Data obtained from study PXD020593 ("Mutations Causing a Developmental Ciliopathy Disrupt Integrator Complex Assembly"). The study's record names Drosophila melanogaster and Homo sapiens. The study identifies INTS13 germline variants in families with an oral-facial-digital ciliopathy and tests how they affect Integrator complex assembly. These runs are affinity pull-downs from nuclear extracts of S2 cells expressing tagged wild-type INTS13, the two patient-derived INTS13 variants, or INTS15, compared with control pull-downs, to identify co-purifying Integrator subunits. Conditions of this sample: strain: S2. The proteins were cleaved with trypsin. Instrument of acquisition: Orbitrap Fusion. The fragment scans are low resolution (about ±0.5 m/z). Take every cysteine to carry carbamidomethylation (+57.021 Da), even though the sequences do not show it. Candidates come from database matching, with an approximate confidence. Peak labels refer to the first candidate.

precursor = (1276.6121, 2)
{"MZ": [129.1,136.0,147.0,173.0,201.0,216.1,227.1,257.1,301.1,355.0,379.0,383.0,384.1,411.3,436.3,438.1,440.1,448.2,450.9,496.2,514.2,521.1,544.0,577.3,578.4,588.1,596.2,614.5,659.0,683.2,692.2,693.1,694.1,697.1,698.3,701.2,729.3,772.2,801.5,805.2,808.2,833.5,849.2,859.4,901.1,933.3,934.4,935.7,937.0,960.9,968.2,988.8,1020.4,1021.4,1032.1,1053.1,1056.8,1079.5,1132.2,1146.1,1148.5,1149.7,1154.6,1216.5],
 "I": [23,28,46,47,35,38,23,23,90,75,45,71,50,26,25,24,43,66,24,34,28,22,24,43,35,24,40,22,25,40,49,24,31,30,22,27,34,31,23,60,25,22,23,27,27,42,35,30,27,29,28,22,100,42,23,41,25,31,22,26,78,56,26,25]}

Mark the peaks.
129.1 (y1-H2O+) | 136.0 (imm(Y)) | 147.0 (y1+) | 173.0 (a2+) | 201.0 (b2+) | 227.1 (y2-NH3+) | 301.1 (y3+) | 448.2 (y4+) | 577.3 (y5+) | 692.2 (y6+) | 693.1 (y6+ 13C) | 805.2 (y7+) | 808.2 (b7+) | 933.3 (y8+) | 1020.4 (y9+) | 1021.4 (y9+ 13C) | 1148.5 (y10+)

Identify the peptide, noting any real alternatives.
{"SISQYDNQLQQVQSQLDEFGPK": "99%"}

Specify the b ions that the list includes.
b2 and b7.

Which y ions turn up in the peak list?
y1, y3, y4, y5, y6, y7, y8, y9 and y10.

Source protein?
Structural maintenance of chromosomes protein (SMC1, Q9VCD8, Drosophila melanogaster), residues 751 to 772.

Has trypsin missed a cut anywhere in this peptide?
Missed sites: 0.